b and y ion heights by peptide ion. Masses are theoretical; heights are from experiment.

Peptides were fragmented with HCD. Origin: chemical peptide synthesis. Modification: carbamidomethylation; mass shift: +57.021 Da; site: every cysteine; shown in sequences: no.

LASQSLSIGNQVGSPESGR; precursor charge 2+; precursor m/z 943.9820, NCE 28
175.119 10 y1
185.128 7 b2
232.140 12 y2
272.160 4 b3
319.172 11 y3
487.251 12 b5
545.268 60 y5
632.300 24 y6
689.321 58 y7
744.376 7 y15^2+
788.390 26 y8
808.405 7 y16^2+
916.448 8 y9
1030.491 22 y10
1087.513 100 y11
1200.597 28 y12
1287.629 75 y13
1400.713 18 y14
1487.745 22 y15

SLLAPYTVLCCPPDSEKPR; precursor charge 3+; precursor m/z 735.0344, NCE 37
175.119 16 y1
201.123 100 b2
272.172 16 y2
314.207 53 b3
385.245 5 b4
400.267 17 y3
414.714 6 y7^2+
463.241 25 y8^2+
529.309 3 y4
543.256 4 y9^2+
616.341 54 y5
645.361 3 b6
731.368 11 y6
828.421 30 y7
909.929 3 y15^2+
925.474 95 y8
1085.504 30 y9
1245.535 44 y10
1358.619 32 y11
1457.688 8 y12
1558.735 7 y13
1721.799 4 y14

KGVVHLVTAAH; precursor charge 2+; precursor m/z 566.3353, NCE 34
156.077 100 y1
186.124 2 b2
227.114 20 y2
261.163 1 b5^2+
285.192 9 b3
298.151 6 y3
317.705 1 b6^2+
367.240 3 b7^2+
374.709 9 y7^2+
384.261 12 b4
399.199 12 y4
417.763 3 b8^2+
424.243 3 y8^2+
453.282 3 b9^2+
473.777 3 y9^2+
488.801 1 b10^2+
498.267 11 y5
502.288 8 y10^2+
521.319 12 b5
611.351 12 y6
634.404 11 b6
733.472 8 b7
748.410 15 y7
834.520 3 b8
847.478 6 y8
905.557 9 b9
946.547 1 y9
976.594 23 b10
1003.568 3 y10

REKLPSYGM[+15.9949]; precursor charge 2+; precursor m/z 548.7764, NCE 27
166.053 51 y1
223.075 68 y2
286.151 3 b2
312.695 4 b5^2+
356.211 3 b6^2+
386.138 28 y3
414.246 16 b3
437.743 50 b7^2+
466.253 27 b8^2+
473.170 6 y4
527.330 100 b4
570.223 85 y5
624.383 9 b5
683.307 8 y6
711.415 28 b6
874.478 52 b7
931.500 47 b8